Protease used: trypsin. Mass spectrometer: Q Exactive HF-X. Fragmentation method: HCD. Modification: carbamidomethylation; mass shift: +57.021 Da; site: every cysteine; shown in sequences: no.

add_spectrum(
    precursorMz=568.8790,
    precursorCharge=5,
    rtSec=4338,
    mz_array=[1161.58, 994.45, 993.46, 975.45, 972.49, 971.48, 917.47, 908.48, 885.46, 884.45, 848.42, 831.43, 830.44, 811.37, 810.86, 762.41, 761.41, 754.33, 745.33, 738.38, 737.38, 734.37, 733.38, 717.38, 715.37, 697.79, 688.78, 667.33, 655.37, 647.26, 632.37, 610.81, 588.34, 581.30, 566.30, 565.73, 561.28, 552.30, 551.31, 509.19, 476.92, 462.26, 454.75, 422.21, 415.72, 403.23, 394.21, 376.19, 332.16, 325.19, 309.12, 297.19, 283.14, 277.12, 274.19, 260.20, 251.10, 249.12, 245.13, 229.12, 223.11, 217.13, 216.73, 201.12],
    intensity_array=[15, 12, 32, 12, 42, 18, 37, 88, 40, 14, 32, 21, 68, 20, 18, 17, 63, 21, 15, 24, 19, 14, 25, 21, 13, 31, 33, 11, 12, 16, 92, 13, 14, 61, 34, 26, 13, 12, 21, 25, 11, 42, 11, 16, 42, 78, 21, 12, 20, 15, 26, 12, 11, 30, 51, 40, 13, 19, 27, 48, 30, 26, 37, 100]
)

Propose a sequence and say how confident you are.
1. CKDDEMTHLYTLIVKPDNTYEVR 99%

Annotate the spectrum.
274.19 [y2]; 403.23 [y3]; 566.30 [y4]; 667.33 [y5]; 993.46 [y8]; 561.28 [y9^2]; 610.81 [y10^2]; 1161.58 [y19^2]; 509.19 [b8^2]; 565.73 [b9^2]; 647.26 [b10^2]; 697.79 [b11^2]; 754.33 [b12^2]; 810.86 [b13^2]; 975.45 [y8-18]; 688.78 [b11-18^2]; 745.33 [b12-18^2]; 811.37 [b13^2 isotope]

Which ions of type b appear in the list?
b8, b9, b10, b11, b12 and b13.